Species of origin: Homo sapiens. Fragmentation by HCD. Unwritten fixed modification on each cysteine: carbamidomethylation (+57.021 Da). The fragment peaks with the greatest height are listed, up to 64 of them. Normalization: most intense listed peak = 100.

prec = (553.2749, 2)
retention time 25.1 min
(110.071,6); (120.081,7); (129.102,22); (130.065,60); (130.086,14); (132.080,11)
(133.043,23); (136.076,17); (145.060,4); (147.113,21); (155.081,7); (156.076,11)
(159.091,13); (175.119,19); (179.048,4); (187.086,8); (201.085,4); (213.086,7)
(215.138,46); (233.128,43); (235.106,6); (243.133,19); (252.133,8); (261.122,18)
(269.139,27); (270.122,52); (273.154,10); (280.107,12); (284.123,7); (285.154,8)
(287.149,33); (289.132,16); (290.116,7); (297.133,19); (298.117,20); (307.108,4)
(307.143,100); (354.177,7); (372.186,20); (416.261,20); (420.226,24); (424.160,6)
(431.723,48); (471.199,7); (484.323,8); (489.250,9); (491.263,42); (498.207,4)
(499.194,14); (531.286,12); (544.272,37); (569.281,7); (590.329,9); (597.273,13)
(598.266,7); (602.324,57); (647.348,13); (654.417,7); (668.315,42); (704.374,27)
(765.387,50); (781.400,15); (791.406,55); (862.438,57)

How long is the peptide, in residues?
10 residues.

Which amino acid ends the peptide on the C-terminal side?
K, lysine.

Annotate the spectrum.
[(147.113, "y(1) +K"), (307.143, "y(2) +C"), (420.226, "y(3) +I"), (491.263, "y(4) +A"), (590.329, "y(5) +V"), (647.348, "y(6) +G"), (704.374, "y(7) +G"), (791.406, "y(8) +S"), (489.250, "y(9)(2+) +W"), (129.102, "y(1)-18"), (130.086, "y(1)-17"), (289.132, "y(2)-18"), (290.116, "y(2)-17"), (297.133, "b(2)-18"), (298.117, "b(2)-17"), (498.207, "b(5)-18"), (499.194, "b(5)-17"), (597.273, "b(6)-18"), (668.315, "b(7)-18"), (781.400, "b(8)-18"), (287.149, "a(2)"), (544.272, "p-18(2+)"), (145.060, "internal SG"), (285.154, "internal GGVA"), (133.043, "immonium C(cam)"), (159.091, "immonium W")]

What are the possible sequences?
QWSGGVAICK, 0.99

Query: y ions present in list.
y1, y2, y3, y4, y5, y6, y7, y8 and y9.